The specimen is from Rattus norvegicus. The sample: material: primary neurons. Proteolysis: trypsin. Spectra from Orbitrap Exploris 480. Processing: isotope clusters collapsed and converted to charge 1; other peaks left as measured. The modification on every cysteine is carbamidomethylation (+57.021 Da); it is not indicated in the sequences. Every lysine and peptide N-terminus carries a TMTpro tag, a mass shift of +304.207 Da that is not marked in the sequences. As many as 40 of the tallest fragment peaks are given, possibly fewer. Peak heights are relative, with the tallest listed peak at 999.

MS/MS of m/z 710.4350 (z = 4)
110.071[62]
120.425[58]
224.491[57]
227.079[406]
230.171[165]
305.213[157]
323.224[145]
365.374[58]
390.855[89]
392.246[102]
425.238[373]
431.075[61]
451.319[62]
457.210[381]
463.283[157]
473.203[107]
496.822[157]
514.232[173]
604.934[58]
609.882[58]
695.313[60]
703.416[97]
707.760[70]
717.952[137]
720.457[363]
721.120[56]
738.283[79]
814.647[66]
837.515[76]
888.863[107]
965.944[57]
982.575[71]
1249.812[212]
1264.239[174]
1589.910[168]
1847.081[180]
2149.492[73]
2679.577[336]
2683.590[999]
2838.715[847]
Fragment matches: 451.319 y1, 720.457 y4, 1249.812 y6, 1847.081 y12, 392.246 b1, 463.283 b2, 496.822 b4++, 703.416 b8++, 1589.910 b10, 2838.715 precursor, 305.213 intact tag
Assignment: SAPKPQTSPSPKPATK [very likely]
Chemical formula: C103[13C]28H220N24[15N]8O35 | Precursor mass error: -0.4 ppm | Matched intensity: 35% | Bond coverage: 7 of 15 | From protein: Adenylyl cyclase-associated protein 1 (Cap1, Q08163) | Observed mass: 2837.711 Da | Termini: one end was not made by the enzyme | Order not fixed by the main ion series: P3-K4, P5-S8, P9-S10, P11-K12, P13-T15